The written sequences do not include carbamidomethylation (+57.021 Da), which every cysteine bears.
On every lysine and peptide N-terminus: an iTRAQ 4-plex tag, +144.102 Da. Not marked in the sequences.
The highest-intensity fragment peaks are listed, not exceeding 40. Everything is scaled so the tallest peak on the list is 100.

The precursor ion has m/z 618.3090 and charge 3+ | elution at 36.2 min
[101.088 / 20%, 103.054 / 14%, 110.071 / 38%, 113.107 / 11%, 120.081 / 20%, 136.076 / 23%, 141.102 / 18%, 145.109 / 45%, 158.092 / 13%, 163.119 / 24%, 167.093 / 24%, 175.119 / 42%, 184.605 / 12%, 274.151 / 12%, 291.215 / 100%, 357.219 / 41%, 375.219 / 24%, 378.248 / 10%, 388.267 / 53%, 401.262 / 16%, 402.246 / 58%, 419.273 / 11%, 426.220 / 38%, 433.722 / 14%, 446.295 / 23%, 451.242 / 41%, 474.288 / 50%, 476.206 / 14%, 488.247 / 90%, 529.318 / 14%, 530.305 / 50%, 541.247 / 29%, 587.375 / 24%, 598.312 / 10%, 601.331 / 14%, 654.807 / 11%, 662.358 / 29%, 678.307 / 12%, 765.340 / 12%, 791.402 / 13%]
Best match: VMVIVTDGESHDNHR, high
Modified residues: only the fixed ones
Calculated mass: 1851.9019 Da
Bonds covered: 9 of 14
Order not shown by the fragments: V1-M2, V5-D7, G8-E9, N13-H14
Peak labels: 110.071 (imm(H)) | 145.109 (cleaved tag) | 158.092 (y1-17) | 175.119 (y1) | 375.219 (b2) | 426.220 (y3) | 446.295 (a3) | 474.288 (b3) | 476.206 (y8^2) | 541.247 (y4) | 587.375 (b4) | 678.307 (y5) | 765.340 (y6)

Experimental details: The sample derives from Homo sapiens. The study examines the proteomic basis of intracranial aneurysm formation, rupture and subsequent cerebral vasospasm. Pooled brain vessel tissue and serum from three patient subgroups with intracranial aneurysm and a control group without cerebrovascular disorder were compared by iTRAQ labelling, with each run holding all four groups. Sample details: material: brain vessel tissue; groups in itraq mix: control and three intracranial aneurysm subgroups (pooled). The peptides come from proteins digested with trypsin. Spectra from LTQ Orbitrap, fragmentation method HCD.